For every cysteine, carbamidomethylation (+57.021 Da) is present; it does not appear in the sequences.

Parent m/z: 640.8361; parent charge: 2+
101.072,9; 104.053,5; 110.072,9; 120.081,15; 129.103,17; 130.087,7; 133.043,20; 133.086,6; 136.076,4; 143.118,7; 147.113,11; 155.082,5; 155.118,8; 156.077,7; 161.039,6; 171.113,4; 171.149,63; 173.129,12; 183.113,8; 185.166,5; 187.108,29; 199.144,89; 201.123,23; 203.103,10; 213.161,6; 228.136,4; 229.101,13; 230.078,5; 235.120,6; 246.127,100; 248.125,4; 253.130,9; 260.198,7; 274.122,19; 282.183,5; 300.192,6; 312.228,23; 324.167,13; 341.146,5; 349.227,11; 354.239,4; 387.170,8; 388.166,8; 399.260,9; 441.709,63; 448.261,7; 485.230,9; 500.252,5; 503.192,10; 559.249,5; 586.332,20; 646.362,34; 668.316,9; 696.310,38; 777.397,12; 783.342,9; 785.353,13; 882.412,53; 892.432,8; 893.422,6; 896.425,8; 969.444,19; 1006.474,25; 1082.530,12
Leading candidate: VVLSPGGEAFHPA
Estimated confidence: 99%
Modifications: none; Theoretical neutral mass: 1279.6561 Da; Error: +1.2 ppm; Share of listed intensity explained: 50%; Backbone bonds with an ion: 6 of 12; Peptide ends: one end was not made by the enzyme; Residues the ladder does not order: G6-F10, P12-A13
Assignments:
110.072 → immonium H
120.081 → immonium F
155.082 → int. PG
171.149 → a2
173.129 → int. LS-CO
183.113 → int. LS-H2O
185.166 → int. VL-CO
187.108 → y2
199.144 → b2
201.123 → int. LS
213.161 → int. VL
235.120 → int. HP
282.183 → int. VLS-H2O
300.192 → int. VLS
312.228 → b3
324.167 → y3
341.146 → int. PGGE
399.260 → b4
441.709 → y9++
485.230 → y10++
559.249 → int. PGGEAF
785.353 → y8
882.412 → y9
969.444 → y10
1082.530 → y11

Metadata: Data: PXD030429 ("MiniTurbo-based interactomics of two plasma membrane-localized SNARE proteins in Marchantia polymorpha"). The sample analysed here came from Marchantia polymorpha. Digestion protease: trypsin. MS instrument: Q Exactive | fragmentation: HCD.